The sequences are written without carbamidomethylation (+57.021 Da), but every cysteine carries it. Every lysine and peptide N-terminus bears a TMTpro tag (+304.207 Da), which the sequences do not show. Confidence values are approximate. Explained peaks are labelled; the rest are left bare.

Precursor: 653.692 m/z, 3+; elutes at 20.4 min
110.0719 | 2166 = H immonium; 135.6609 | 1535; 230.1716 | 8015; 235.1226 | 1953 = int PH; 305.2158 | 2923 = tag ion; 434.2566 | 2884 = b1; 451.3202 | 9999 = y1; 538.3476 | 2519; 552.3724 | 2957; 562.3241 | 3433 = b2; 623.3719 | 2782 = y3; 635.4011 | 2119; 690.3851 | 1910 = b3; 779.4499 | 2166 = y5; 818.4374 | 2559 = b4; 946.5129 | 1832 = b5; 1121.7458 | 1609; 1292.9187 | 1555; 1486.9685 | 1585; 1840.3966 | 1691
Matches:
  EQQQQPHGVDGK - 0.98
Modified residues: only the fixed ones | Monoisotopic mass: 1958.0467 Da | Share of listed intensity explained: 59% | Bonds covered: 8 of 11 | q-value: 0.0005 | Protein's organism: Mus musculus

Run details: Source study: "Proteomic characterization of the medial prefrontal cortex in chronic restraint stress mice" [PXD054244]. The sample material stems from Mus musculus. Sample conditions: material: medial prefrontal cortex. Cleavage enzyme: trypsin. Acquired on Orbitrap Fusion Lumos.